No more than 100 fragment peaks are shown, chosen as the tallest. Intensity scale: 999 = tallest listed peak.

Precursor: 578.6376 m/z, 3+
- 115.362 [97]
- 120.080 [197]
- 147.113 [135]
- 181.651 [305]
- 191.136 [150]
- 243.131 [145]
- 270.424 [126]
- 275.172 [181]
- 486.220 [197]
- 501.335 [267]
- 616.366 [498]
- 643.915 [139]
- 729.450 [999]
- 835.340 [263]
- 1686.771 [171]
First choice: IEGADFSDAVIDLLQK [0.99]
Modified residues: none | Mass error: +1.5 ppm | Backbone bonds with an ion: 8 of 15 | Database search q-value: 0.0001 | Neutral mass: 1732.891 Da | Residues the ladder does not order: I1-E2, G3-D5, F6-D8, A9-V10
Peak annotations: 147.113 [y1], 275.172 [y2], 501.335 [y4], 616.366 [y5], 729.450 [y6], 243.131 [b2], 486.220 [b5], 835.340 [b8], 120.080 [immonium F]

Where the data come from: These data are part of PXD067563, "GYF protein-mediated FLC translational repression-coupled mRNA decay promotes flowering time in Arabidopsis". Organism(s): Arabidopsis thaliana. The digest was prepared with trypsin. MS/MS on Orbitrap Eclipse, fragmentation by HCD.